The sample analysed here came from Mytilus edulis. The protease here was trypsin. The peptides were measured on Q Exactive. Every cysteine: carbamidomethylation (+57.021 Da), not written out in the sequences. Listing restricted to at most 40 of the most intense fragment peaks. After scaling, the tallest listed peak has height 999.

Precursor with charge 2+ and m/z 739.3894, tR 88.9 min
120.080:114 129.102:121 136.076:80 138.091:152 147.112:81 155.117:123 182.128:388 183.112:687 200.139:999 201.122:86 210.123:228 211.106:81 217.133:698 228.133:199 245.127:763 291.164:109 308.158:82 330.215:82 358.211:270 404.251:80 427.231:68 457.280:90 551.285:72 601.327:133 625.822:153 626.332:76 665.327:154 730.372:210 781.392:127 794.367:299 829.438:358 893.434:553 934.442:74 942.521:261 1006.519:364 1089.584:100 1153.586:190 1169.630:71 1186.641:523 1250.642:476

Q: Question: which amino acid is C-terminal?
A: Lysine, K.

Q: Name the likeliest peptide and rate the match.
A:
- QVPFIVENM[+15.9949]LGSK [99%]

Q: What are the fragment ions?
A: 120.080 -> imm F, 129.102 -> y1-H2O, 147.112 -> y1, 200.139 -> a2, 210.123 -> b2-H2O, 211.106 -> b2-NH3, 217.133 -> int. PF-CO, 228.133 -> b2, 245.127 -> int. PF, 291.164 -> y3, 308.158 -> b3-NH3, 358.211 -> int. PFI, 404.251 -> y4, 457.280 -> int. VPFI, 551.285 -> y5, 601.327 -> y6-CH4SO, 625.822 -> y11(2+), 665.327 -> y6, 730.372 -> y7-CH4SO, 794.367 -> y7, 829.438 -> y8-CH4SO, 893.434 -> y8, 942.521 -> y9-CH4SO, 1006.519 -> y9, 1089.584 -> y10-CH4SO, 1153.586 -> y10, 1186.641 -> y11-CH4SO, 1250.642 -> y11

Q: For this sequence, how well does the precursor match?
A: The calculated m/z equals 739.3896; accordingly, the error equals -0.3 ppm.

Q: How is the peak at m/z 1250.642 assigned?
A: m/z 1250.642 is labelled y11, which refers to the last 11 residues (PFIVENMLGSK), charge 1+.

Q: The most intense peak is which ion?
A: The ion observed at m/z 200.139 is a2. It represents the first 2 residues (QV), charge 1+, minus CO.

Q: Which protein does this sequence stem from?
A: Succinate--CoA ligase [GDP-forming] subunit beta, mitochondrial (MEDL_56265, A0A8S3UPA7), residues 107 to 119.